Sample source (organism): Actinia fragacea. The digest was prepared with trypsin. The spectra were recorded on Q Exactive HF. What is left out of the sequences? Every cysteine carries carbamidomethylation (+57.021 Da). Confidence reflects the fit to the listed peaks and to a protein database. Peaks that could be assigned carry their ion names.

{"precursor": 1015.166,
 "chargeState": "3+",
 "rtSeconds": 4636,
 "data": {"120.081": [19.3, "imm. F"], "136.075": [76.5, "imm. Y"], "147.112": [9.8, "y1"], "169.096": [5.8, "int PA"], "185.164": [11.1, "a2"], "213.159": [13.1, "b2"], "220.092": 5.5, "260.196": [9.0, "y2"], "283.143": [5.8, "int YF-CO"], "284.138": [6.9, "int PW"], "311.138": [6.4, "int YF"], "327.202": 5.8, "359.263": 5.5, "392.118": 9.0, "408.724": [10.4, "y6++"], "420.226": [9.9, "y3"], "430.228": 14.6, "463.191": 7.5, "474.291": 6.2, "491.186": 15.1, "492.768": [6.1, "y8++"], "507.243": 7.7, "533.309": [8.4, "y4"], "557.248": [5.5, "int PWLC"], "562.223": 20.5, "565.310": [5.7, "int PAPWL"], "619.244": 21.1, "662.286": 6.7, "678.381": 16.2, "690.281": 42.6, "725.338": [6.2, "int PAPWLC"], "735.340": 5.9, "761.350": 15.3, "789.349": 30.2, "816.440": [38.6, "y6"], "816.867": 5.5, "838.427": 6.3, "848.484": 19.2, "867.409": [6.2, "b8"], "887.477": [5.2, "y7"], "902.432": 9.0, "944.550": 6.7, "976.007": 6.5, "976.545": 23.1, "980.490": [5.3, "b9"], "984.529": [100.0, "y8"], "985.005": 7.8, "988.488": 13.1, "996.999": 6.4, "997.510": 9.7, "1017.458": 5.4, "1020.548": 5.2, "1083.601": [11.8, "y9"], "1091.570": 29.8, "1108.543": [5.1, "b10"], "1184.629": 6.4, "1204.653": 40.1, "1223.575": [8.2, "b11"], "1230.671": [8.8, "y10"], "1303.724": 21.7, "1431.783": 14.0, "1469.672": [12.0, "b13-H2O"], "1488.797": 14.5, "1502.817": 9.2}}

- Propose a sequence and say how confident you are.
  IVTSSYTDLQDYTYYFVPAPWLCIK (0.99)

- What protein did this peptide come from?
  AP-2 complex subunit alpha (LOC116302853, A0A6P8IMR0, Actinia tenebrosa), residues 235 to 259.

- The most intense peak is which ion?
  The ion y8 gives the peak at m/z 984.529; it corresponds to the last 8 residues (PAPWLCIK), charge 1+.